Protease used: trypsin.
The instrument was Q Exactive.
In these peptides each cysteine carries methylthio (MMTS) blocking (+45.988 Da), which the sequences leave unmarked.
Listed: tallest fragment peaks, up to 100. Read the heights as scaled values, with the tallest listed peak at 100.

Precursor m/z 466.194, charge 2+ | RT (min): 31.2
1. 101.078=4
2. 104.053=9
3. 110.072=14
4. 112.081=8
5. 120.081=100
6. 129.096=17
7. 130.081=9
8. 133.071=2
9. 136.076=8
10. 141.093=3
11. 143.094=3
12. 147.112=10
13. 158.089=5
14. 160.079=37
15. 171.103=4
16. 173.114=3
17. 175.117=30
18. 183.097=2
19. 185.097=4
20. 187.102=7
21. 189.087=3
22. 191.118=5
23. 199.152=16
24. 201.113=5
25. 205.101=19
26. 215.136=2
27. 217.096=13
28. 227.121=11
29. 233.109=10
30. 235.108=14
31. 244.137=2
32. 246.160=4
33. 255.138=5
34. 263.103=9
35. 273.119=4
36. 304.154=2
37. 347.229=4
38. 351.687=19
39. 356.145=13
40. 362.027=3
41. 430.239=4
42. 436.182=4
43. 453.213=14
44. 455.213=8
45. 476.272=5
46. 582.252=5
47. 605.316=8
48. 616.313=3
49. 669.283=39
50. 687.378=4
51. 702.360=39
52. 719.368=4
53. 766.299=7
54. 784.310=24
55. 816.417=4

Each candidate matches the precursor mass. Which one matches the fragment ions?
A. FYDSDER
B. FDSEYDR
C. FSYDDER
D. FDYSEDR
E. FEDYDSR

Choose B, FDSEYDR.

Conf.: confident
Fragment assignments: 175.117 [y1]; 453.213 [y3]; 582.252 [y4]; 669.283 [y5]; 784.310 [y6]; 263.103 [b2]; 273.119 [y2-NH3]; 436.182 [y3-NH3]; 766.299 [y6-H2O]; 235.108 [a2]; 120.081 [Imm-F]; 136.076 [Imm-Y]